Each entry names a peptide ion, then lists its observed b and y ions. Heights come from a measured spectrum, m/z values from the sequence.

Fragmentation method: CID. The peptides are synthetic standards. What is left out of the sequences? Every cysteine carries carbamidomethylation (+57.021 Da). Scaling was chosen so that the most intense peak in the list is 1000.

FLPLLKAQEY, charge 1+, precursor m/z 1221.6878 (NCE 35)
358.213:10 (b3)
439.182:20 (y3)
471.297:110 (b4)
584.381:260 (b5)
638.314:200 (y5)
712.476:70 (b6)
751.398:180 (y6)
783.513:590 (b7)
911.571:470 (b8)
961.535:790 (y8)
1040.614:1000 (b9)

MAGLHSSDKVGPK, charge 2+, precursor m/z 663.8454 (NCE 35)
244.166:200 (y2)
260.106:250 (b3)
301.187:200 (y3)
373.190:100 (b4)
400.255:100 (y4)
409.224:150 (y8^2)
464.221:100 (b9^2)
477.754:300 (y9^2)
510.249:500 (b5)
528.350:550 (y5)
534.296:200 (y10^2)
562.807:550 (y11^2)
590.793:200 (b12^2)
597.281:150 (b6)
598.325:350 (y12^2)
643.377:150 (y6)
684.313:100 (b7)
730.409:300 (y7)
799.340:500 (b8)
817.441:1000 (y8)
927.435:100 (b9)
954.500:750 (y9)
1026.504:150 (b10)
1083.525:150 (b11)
1124.606:100 (y11)

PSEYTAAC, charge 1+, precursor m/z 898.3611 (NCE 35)
314.135:70 (b3)
321.123:10 (y3)
422.170:50 (y4)
477.198:240 (b4)
578.246:140 (b5)
585.234:90 (y5)
649.283:520 (b6)
714.276:30 (y6)
720.320:1000 (b7)
801.308:20 (y7)